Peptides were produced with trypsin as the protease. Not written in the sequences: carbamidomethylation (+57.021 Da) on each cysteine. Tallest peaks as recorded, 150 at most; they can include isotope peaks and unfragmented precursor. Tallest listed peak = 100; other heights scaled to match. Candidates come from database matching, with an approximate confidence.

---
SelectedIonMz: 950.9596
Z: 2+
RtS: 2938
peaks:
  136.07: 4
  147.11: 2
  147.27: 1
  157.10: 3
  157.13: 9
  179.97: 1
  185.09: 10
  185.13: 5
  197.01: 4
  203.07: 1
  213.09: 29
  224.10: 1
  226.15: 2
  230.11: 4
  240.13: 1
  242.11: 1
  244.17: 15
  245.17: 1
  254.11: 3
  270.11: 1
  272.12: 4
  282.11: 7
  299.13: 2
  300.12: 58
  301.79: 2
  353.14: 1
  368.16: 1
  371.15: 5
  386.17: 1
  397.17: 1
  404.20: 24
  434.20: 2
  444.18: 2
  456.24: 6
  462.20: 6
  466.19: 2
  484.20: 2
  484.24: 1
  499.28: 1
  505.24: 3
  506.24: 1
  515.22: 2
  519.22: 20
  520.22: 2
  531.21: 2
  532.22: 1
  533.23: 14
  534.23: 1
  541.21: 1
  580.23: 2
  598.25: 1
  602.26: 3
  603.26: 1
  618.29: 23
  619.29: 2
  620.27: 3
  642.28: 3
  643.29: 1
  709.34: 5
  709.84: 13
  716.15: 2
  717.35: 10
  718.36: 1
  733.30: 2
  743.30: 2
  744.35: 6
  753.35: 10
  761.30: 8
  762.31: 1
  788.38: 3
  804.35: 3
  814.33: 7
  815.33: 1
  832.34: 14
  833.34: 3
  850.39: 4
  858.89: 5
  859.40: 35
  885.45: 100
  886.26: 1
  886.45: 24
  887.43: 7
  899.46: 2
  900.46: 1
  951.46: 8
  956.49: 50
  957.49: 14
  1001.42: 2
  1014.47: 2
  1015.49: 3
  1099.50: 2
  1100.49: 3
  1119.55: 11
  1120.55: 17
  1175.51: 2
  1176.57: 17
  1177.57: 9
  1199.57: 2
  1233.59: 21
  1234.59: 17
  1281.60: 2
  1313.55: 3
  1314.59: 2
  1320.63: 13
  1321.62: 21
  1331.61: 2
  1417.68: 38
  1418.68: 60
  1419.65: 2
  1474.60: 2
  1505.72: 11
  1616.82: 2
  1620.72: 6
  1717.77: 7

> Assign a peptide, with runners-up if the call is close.
1. ALPDSPSGGYAPAVVDCPK [99%]

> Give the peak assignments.
y1 at 147.11, y2 at 244.17, y3 at 404.20, y4 at 519.22, y5 at 618.29, y6 at 717.35, y7 at 788.38, y8 at 885.45, y9 at 956.49, y10 at 1119.55, y11 at 1176.57, y12 at 1233.59, y13 at 1320.63, y14 at 1417.68, y14²⁺ at 709.34, y17²⁺ at 858.89, b2 at 185.13, b5 at 484.24, y2-H2O at 226.15, y15-NH3²⁺ at 744.35, y17-NH3²⁺ at 850.39, a2 at 157.13, a5 at 456.24, SP-CO internal at 157.10, SP internal at 185.09, DS internal at 203.07, PD internal at 213.09, PSG-H2O internal at 224.10, APA internal at 240.13, PSG internal at 242.11, SPS-H2O internal at 254.11, SPS internal at 272.12, PDS-H2O internal at 282.11, PSGG internal at 299.13, PDS internal at 300.12, PDSP internal at 397.17, PSGGY internal at 462.20, PDSPS internal at 484.20, PSGGYA internal at 533.23, immonium Y at 136.07, y2+i at 245.17, y4+i at 520.22, PSGGYA internal+i at 534.23, y5+i at 619.29, y8+i at 886.45, y9+i at 957.49, y11+i at 1177.57, y12+i at 1234.59, y14+i at 1418.68

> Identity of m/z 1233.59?
The m/z 1233.59 peak is y12, meaning the last 12 residues (GGYAPAVVDCPK), charge 1+.

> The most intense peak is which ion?
Peak m/z 885.45 -> y8: the last 8 residues (PAVVDCPK), charge 1+.